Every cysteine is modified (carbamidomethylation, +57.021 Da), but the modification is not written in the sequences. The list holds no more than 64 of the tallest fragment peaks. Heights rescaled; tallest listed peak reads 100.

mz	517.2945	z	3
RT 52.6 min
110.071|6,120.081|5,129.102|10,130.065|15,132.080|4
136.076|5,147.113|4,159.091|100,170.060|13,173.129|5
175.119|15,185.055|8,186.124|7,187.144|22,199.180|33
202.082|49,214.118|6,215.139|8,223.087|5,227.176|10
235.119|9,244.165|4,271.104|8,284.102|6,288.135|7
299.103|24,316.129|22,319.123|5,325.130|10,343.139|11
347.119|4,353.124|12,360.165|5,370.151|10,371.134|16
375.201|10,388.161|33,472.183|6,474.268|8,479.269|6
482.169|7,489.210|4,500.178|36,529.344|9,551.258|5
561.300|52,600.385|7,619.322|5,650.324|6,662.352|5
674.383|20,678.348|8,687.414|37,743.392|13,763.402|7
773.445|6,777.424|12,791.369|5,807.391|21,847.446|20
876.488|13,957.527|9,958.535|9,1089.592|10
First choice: LLPHSTQVLSVAER
Est. probability: 0.99
Next best: nothing close
Elemental formula: C68H116N20O21 | Calculated monoisotopic mass: 1548.8624 Da | Precursor mass error: -0.5 ppm | Matched intensity: 24% | Cleavages seen: 8 of 13 | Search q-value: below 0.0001 | From protein: AARP2CN (NUC121) domain-containing protein (TGME49_313830, A0A125YYP7)
Labelled peaks:
- 110.071: immonium H
- 175.119: y1
- 199.180: a2
- 227.176: b2
- 375.201: y3
- 474.268: y4
- 551.258: PHSTQ internal
- 561.300: y5
- 650.324: PHSTQV internal
- 662.352: y12^2
- 674.383: y6
- 773.445: y7
- 777.424: b7
- 876.488: b8
- 1089.592: y10

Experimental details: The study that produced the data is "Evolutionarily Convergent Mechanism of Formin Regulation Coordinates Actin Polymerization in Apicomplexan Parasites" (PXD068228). The specimen is from Toxoplasma gondii ME49. Sample details: strain: ME49; extract: in-gel tryptic digest. Digestion of the proteins employed trypsin. Mass spectrometer used: Orbitrap Eclipse.